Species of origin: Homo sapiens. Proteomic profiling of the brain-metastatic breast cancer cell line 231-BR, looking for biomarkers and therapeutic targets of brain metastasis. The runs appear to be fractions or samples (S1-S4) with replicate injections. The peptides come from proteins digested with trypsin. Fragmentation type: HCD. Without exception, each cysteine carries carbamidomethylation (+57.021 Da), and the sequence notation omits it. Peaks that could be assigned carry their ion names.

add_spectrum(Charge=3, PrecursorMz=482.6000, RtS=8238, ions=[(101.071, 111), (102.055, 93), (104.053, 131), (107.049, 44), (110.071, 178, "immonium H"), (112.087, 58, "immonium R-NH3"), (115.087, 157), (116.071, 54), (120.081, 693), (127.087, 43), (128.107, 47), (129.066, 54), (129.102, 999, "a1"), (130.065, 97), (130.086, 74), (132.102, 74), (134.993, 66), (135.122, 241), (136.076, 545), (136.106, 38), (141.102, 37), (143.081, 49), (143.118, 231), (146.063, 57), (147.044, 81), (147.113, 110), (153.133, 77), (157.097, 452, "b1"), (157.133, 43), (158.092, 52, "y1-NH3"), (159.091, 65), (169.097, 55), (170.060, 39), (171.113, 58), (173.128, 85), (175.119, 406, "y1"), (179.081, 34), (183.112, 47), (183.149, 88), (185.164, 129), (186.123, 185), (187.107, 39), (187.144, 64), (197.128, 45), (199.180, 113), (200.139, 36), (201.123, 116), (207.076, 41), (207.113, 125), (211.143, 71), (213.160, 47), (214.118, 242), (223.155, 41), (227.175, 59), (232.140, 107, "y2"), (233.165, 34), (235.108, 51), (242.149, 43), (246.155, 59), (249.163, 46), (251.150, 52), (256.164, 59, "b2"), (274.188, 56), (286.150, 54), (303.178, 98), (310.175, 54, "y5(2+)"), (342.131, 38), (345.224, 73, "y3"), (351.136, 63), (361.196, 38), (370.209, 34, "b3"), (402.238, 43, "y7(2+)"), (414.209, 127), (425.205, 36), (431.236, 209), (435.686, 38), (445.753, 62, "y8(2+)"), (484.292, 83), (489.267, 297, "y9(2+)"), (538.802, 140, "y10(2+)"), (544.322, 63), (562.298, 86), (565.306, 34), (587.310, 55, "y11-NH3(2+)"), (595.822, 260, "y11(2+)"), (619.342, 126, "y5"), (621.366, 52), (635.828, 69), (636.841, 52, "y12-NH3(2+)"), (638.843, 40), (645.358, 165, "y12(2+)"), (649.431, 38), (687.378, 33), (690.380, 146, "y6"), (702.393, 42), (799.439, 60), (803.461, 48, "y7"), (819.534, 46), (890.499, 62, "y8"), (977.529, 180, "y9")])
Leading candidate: [Carbamyl]-IVNVSSLAHHLGR [high, 90%]
Backbone bonds with an ion: 11 of 12 | From protein: Retinol dehydrogenase 11 (RDH11, Q8TC12) | Taxon: Homo sapiens | Residues the ladder does not order: none